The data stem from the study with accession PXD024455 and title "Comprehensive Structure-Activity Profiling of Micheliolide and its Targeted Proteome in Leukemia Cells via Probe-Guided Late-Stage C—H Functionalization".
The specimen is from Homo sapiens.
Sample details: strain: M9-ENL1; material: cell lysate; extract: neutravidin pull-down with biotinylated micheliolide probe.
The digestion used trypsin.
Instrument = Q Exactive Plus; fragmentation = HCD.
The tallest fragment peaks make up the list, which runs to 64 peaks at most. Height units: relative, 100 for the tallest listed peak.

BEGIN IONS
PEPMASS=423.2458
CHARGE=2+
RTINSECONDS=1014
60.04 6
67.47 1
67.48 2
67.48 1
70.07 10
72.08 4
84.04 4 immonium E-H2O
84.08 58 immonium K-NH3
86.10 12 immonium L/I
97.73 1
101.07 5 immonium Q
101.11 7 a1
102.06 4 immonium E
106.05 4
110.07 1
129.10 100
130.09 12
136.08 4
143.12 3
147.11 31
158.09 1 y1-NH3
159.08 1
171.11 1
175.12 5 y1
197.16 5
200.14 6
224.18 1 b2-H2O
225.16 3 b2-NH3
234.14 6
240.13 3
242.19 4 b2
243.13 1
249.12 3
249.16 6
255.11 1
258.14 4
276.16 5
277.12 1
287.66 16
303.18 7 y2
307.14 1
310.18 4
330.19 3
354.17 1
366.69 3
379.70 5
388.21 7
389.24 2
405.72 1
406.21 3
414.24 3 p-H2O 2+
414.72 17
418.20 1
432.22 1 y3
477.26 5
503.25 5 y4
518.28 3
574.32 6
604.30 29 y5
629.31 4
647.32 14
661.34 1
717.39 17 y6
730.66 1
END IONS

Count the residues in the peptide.
Residues: 7.

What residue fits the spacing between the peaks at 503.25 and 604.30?
Gap of 101.05 observed, consistent with residue mass 101.05 for threonine (T).

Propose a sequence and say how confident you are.
KLTAEQR, 0.99

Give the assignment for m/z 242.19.
The ion observed at m/z 242.19 is b2. It represents the first 2 residues (KL), charge 1+.

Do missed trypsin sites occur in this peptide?
Yes: after K1 (1 in all).